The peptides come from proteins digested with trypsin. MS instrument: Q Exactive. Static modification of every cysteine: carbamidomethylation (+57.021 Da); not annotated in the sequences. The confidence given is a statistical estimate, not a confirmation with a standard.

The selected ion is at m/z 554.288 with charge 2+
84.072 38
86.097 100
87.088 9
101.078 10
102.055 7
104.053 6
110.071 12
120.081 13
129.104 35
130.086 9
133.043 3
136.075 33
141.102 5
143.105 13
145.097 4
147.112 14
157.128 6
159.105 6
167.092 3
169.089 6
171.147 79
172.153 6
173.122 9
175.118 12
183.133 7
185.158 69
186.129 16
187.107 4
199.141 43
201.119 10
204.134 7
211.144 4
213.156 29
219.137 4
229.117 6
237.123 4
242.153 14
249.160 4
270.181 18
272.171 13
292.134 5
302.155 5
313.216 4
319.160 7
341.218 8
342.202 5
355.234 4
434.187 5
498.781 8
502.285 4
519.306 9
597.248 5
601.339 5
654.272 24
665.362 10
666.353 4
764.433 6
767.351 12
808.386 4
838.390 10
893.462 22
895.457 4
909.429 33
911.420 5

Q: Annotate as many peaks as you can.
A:
147.112	y1
204.134	y2
319.160	y3
434.187	y4
597.248	y5
654.272	y6
767.351	y7
838.390	y8
909.429	y9
199.141	b2
270.181	b3
341.218	b4
130.086	y1-NH3
187.107	y2-NH3
171.147	a2
355.234	internal VAAL
86.097	imm. L/I
136.075	imm. Y

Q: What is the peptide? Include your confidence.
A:
- VVAALGYDDGK - near certain